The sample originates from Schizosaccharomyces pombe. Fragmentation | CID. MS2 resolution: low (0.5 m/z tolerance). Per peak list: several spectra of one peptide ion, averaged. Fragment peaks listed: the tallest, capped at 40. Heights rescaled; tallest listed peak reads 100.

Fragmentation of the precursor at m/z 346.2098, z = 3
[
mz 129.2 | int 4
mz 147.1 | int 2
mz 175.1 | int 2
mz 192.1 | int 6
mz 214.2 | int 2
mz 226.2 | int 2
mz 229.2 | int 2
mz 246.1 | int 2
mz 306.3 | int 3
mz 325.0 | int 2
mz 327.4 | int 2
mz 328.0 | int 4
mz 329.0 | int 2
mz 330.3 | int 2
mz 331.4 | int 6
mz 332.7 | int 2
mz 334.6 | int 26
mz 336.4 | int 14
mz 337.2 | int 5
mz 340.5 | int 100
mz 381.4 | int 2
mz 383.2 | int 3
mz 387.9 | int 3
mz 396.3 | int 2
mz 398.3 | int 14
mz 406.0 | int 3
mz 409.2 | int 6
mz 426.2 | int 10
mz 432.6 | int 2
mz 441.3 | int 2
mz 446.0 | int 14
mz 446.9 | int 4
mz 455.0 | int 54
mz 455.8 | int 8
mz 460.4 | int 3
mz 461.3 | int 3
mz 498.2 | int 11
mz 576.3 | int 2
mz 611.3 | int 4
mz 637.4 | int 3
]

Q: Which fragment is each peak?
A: 147.1 is y1, 383.2 is y3, 192.1 is y3++, 498.2 is y4, 611.3 is y5, 306.3 is y5++, 455.0 is y8++, 426.2 is b4, 396.3 is b7++, 446.0 is b8++ or y8-H2O++, 340.5 is precursor-H2O+++

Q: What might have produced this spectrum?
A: KPSILDHVK
Confidence: 99%

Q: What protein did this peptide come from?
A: N-acetyltransferase 9-like protein (SPBC577.03c, Q9USR6), residues 78 to 86.

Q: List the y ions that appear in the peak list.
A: y1, y3, y4, y5 and y8.

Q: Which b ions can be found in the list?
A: b4 and b7.